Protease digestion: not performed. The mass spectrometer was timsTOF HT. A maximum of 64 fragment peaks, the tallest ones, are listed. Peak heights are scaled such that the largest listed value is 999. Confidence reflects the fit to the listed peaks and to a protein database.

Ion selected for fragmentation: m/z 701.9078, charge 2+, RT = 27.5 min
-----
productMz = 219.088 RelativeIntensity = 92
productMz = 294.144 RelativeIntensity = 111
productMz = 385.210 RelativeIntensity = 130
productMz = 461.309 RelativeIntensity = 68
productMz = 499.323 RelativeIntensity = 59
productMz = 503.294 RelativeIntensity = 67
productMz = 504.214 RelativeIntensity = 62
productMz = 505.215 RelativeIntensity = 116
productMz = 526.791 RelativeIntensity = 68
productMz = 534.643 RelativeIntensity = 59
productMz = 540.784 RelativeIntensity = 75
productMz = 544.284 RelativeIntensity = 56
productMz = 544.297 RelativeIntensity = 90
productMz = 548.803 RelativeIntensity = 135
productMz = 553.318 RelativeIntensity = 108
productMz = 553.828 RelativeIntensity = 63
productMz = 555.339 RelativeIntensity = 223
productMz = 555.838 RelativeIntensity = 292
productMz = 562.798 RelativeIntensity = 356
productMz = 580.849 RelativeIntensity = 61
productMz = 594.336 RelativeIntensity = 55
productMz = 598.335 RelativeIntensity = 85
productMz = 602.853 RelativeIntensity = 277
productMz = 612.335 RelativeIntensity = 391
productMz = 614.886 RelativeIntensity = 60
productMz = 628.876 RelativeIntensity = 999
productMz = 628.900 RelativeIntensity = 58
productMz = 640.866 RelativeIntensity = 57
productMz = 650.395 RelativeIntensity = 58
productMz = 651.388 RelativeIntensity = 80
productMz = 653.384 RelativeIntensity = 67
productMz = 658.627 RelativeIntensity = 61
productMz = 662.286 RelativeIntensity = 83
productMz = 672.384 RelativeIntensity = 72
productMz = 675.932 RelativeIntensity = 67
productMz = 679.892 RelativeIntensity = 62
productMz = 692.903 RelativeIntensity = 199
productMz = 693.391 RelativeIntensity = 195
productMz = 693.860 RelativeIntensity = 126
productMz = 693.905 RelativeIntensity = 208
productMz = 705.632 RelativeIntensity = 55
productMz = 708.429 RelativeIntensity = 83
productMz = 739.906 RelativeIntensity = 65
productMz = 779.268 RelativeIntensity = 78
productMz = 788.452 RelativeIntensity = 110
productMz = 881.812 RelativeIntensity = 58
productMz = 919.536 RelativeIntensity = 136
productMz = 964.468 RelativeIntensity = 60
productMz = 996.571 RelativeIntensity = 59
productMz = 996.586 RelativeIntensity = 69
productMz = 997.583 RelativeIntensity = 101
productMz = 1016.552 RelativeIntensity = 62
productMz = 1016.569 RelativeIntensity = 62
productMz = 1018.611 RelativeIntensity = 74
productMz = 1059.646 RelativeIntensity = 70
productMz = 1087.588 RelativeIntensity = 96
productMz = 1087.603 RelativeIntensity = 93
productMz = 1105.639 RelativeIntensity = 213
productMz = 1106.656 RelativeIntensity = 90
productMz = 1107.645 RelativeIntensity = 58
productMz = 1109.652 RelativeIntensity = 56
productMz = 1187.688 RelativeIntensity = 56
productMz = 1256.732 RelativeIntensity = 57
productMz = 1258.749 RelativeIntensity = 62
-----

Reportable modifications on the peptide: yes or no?
Modifications to report: none.

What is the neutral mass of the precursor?
1401.801 Da, from (m/z − 1.00728) × 2.

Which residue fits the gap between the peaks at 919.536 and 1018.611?
The gap comes to 99.075. The residue that fits is valine (V), residue mass 99.068.

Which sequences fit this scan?
PTVSVKRDLLFQ
Match confidence: 0.99

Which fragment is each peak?
294.144 (y2) | 385.210 (b4) | 503.294 (y4-NH3) | 553.318 (y9++) | 555.339 (b10++) | 555.838 (b10++ iso1) | 594.336 (y10-NH3++) | 602.853 (y10++) | 628.876 (b11++) | 653.384 (y11++) | 692.903 (parent-H2O++) | 693.391 (parent-NH3++) | 919.536 (y7) | 996.586 (b9) | 1018.611 (y8) | 1105.639 (y9) | 1109.652 (b10) | 1187.688 (y10-NH3) | 1256.732 (b11)